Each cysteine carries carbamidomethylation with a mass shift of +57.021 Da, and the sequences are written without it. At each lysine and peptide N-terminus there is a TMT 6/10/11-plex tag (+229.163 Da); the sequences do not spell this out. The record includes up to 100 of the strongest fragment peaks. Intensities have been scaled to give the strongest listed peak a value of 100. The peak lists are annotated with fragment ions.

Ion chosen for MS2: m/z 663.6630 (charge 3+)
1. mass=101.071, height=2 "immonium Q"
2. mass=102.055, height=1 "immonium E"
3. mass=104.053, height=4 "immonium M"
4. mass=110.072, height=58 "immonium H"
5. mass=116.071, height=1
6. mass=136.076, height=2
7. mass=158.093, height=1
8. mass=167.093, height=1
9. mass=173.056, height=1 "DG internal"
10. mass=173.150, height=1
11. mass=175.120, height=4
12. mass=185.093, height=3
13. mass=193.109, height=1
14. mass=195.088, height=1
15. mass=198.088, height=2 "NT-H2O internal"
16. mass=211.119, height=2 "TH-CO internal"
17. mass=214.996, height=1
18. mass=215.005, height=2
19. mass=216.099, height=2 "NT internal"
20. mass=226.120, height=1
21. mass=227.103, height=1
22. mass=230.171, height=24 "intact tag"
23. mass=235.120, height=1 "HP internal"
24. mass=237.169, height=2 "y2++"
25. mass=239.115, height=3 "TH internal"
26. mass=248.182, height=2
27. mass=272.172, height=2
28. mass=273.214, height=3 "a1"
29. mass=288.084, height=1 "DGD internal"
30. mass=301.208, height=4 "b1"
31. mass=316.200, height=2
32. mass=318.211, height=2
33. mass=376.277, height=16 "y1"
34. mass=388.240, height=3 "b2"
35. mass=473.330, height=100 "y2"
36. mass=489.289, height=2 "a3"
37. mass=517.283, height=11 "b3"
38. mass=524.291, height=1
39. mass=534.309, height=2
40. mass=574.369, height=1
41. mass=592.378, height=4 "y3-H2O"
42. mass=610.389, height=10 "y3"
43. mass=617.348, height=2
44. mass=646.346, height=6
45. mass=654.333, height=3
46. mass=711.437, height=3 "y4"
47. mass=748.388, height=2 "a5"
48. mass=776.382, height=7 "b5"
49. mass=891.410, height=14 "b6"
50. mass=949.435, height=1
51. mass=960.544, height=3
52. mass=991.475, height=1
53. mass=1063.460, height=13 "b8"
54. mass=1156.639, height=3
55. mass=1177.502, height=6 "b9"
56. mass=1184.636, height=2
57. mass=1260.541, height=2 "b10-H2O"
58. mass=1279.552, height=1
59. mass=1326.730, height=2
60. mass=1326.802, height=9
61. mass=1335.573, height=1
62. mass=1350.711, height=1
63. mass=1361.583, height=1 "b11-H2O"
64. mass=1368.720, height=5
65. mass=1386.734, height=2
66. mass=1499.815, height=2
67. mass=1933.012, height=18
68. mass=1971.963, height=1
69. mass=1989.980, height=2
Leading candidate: ASEQMDGDNTTHPK
Posterior probability: 0.99
Modifications: only the fixed ones; Formula: C76[13C]8H135N21[15N]2O30S; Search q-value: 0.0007; Protein: G patch domain-containing protein 8 (GPATCH8, Q9UKJ3); Protein's organism: Homo sapiens; Residues whose order the peaks leave open: Q4-M5, G7-D8

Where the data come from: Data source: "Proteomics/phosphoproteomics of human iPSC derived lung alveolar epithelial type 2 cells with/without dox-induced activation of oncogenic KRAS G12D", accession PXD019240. The origin of the sample is Homo sapiens. Experimental condition: strain: iPSC line with NKX2-1 GFP and SFTPC tdTomato reporters; material: iPSC-derived alveolar epithelial type 2 cells; genotype: doxycycline-inducible KRAS G12D in AAVS1; extract: whole proteome; tmt mix: doxycycline vs vehicle. Protein cleavage by trypsin. Instrument of acquisition: Q Exactive HF-X. Peaks come from MaxQuant's processed lists, in which most multiply charged fragments are given as 1+.